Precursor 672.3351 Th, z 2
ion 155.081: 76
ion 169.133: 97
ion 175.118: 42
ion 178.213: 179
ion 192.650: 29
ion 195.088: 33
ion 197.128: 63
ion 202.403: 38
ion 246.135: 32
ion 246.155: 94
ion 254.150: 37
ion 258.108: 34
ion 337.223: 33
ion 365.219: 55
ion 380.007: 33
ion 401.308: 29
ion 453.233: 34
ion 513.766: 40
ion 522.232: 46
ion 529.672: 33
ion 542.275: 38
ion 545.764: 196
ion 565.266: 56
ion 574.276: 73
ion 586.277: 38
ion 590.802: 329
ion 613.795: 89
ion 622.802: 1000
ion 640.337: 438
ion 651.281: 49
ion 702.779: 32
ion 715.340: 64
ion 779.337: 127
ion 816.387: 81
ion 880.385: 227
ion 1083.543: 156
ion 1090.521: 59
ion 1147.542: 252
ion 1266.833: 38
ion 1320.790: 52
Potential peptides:
#1 VPGPLTQEM(ox)EAR	confident
Modified residues: oxidation on M9
Elemental formula: C56H94N16O20S
Monoisotopic mass: 1342.6551 Da
Share of listed intensity explained: 86%
Precursor neutral mass: 1342.656 Da
Labelled peaks:
155.081 int. PG
169.133 a(2)
175.118 y(1)
197.128 b(2)
246.155 y(2)
254.150 b(3)
258.108 int. QE
365.219 int. PGPL
513.766 y(9)-CH4SO++
522.232 y(4)
542.275 y(10)-CH4SO++
545.764 y(9)++
565.266 y(10)-H2O++
574.276 y(10)++
590.802 y(11)-CH4SO++
613.795 y(11)-H2O++
622.802 y(11)++
640.337 p-CH4SO++
651.281 y(5)
715.340 y(6)-CH4SO
779.337 y(6)
816.387 y(7)-CH4SO
880.385 y(7)
1083.543 y(10)-CH4SO
1090.521 y(9)
1147.542 y(10)

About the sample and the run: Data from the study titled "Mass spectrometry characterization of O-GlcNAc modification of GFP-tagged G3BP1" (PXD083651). Species listed for the study: Homo sapiens and Rattus norvegicus. Experimental condition: strain: H9c2; material: cardiomyoblast cells, GFP-Trap eluate gel band; genotype: overexpression of human EGFP-G3BP1 (adenovirus); dose: MOI 50; time: 24 h after transduction; medium: DMEM with 10% fetal bovine serum; extract: GFP-Trap pull-down, in-gel trypsin digest; fraction: gel bands a-b (~79 kDa doublet). The protease used was trypsin. Recorded with HCD fragmentation (instrument: Orbitrap Fusion Lumos).